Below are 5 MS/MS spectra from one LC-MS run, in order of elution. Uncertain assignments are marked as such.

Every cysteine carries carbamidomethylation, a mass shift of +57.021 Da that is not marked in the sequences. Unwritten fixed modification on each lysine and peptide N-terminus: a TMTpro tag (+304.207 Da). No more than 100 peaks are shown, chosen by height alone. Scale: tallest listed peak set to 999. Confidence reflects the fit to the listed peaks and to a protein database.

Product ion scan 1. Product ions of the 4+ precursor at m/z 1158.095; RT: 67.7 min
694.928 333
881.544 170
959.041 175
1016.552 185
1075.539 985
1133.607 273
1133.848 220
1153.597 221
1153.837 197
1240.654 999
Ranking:
* RKPSVPDSASPADDSFVDPGERLY[Phospho]DLNMPAYVK, 55%
Matched peaks: 1240.65 -> b18^2 | 1075.54 -> y15^2 | 694.93 -> b7^2 | 1133.61 -> b16^2 | 1153.60 -> precursor-H2O^4 | 1153.84 -> precursor-NH3^4 | 1016.55 -> b14^2 | 959.04 -> b13^2 | 881.54 -> y5

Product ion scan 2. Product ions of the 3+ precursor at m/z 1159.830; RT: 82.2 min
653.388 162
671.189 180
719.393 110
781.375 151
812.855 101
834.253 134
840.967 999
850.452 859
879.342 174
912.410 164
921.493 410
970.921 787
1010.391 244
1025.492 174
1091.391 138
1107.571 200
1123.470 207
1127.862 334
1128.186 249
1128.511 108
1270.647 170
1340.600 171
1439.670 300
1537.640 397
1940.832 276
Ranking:
* S[Phospho]YEDMIGEEVPSDQY[Phospho]YWAPLAQHER, 70%
* S[Phospho]YEDMIGEEVPSDQYY[Phospho]WAPLAQHER, 15%
The doubt is over which residue is modified.
Species: Homo sapiens
Matched peaks for the first candidate: 850.45 -> y7 | 970.92 -> y15^2 | 921.49 -> y8 | 1537.64 -> b10 | 1439.67 -> b10-H3PO4 | 1940.83 -> y15 | 1010.39 -> b5 | 1123.47 -> b6 | 1107.57 -> y9 | 1025.49 -> b6-H3PO4 | 879.34 -> b4 | 1340.60 -> b9-H3PO4 | 1270.65 -> y10 | 912.41 -> b5-H3PO4 | 781.38 -> b4-H3PO4 | 812.86 -> y12-NH3^2

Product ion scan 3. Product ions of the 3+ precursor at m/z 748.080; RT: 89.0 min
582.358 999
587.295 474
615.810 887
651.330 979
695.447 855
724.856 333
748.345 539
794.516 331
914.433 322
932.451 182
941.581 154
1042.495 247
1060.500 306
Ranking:
* LY[Phospho]SPSQIGAFVLMK, 90%
Species: Homo sapiens
Matched peaks: 582.36 -> y2 | 695.45 -> y3 | 794.52 -> y4 | 914.43 -> b5-H2O | 1060.50 -> b6 | 1042.50 -> b6-H2O | 932.45 -> b5 | 941.58 -> y5

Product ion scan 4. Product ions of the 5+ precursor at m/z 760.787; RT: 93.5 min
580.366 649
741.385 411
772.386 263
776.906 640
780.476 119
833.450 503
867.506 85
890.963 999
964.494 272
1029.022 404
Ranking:
* EKLCY[Phospho]VALDFEQEMATAASSSSLEK, 90%
Matched peaks: 890.96 -> b9^2 | 580.37 -> y2 | 776.91 -> b7^2 | 833.45 -> b8^2 | 741.39 -> b6^2 | 1029.02 -> b11^2 | 964.49 -> b10^2 | 780.48 -> y4 | 867.51 -> y5

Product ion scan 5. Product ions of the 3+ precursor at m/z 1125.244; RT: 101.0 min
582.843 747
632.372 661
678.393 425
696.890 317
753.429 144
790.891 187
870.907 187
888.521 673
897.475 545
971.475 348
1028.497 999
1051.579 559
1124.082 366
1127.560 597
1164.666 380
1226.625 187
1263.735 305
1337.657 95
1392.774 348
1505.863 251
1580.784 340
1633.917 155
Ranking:
* LMEPIYLVEIQCPEQVVGGIY[Phospho]GVLNR, 99%
Species: Homo sapiens
Matched peaks: 1028.50 -> y9 | 888.52 -> b5 | 1127.56 -> y10 | 1051.58 -> b6 | 678.39 -> b3 | 1164.67 -> b7 | 971.48 -> y8 | 1392.77 -> b9 | 1580.78 -> y14 | 1263.74 -> b8 | 1505.86 -> b10 | 870.91 -> y15^2 | 1226.63 -> y11 | 790.89 -> y14^2 | 1633.92 -> b11 | 1337.66 -> y12-NH3

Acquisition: The material is from Homo sapiens. The peptides result from digestion with trypsin. The mass spectrometer used for acquisition was Q Exactive.